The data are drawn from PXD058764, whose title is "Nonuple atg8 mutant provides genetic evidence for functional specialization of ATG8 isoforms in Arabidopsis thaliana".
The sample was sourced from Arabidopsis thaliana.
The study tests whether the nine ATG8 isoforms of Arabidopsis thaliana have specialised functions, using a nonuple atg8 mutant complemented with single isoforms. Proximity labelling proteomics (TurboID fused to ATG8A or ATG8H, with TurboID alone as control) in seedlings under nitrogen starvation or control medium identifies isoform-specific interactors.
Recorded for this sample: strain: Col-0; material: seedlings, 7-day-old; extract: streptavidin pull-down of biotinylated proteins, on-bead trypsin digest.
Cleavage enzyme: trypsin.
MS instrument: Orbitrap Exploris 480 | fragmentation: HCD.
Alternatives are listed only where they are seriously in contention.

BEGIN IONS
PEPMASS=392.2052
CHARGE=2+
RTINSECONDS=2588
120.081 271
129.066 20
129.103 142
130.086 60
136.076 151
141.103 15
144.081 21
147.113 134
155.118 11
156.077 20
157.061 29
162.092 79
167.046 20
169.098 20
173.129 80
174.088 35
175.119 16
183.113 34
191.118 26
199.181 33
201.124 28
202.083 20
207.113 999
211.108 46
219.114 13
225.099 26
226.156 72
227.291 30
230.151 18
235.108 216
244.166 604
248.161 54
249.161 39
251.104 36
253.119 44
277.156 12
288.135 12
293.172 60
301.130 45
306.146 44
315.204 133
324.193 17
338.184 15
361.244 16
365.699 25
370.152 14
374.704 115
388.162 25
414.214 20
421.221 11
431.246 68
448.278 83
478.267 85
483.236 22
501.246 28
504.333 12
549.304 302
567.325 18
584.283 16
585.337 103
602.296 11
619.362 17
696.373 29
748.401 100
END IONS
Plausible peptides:
#1 SFAYAPK (very high)
Modifications: none | Intensity explained: 68% | Backbone bonds with an ion: 6 of 6 | From protein: Proline-rich extensin-like family protein (AXX17_At2g40630, A0A178VNN8) | Residues: 89-95 | Observed mass: 782.396 Da
What each peak is:
y1 +K 147.113
y2 +P 244.166
y3 +A 315.204
y4 +Y 478.267
y5 +A 549.304
y6 +F 696.373
b2 +SF 235.108
b3 +A 306.146
y1-18 129.103
y1-17 130.086
y2-18 226.156
b3-18 288.135
a2 207.113
internal AP-28 141.103
internal AP 169.098
internal FA-28 191.118
internal FA 219.114
Imm-F 120.081
Imm-Y 136.076